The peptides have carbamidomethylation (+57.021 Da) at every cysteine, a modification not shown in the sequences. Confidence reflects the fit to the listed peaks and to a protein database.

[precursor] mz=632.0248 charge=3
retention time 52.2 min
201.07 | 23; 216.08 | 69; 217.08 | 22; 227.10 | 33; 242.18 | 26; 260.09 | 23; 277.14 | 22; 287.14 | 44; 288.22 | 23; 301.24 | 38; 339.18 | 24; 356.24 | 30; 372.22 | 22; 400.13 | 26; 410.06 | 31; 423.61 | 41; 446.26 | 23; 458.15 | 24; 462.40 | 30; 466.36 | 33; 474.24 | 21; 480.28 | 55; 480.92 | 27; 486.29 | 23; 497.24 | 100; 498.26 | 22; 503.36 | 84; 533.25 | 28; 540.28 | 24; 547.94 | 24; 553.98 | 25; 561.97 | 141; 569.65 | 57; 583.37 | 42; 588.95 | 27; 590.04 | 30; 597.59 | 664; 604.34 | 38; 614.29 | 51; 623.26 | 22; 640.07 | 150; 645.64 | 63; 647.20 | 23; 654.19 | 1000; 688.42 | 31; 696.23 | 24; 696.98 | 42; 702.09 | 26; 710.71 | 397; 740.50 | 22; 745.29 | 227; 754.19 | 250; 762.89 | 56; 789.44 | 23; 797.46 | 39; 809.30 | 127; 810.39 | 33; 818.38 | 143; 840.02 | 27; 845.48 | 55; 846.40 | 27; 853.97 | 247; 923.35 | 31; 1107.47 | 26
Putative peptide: KAPIQNGHLYALISQALG (confidence 0.65); alternatively KAPIQNGHIYALISQALG (confidence 0.30)
The sequence fits with Ile and with Leu.
Measured neutral mass: 1893.053 Da
What each peak is (best match):
242.18  y3-H2O
260.09  y3
480.28  b9++
503.36  b14+++
561.97  b10++
597.59  b11++
654.19  b12++
710.71  b13++
745.29  b14-H2O++ or b14-NH3++
754.19  b14++
809.30  b15-H2O++ or b15-NH3++
818.38  b15++ or a8

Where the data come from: Source organism: Bacillus subtilis subsp. subtilis NCIB 3610 = ATCC 6051 = DSM 10. Recorded for this sample: strain: NCIB 3610; material: pellicle biofilm cells; time: 28 h. The digesting enzyme was trypsin. Ion dissociation was performed by HCD. Fragments were measured at unit resolution, so match them within 0.5 m/z.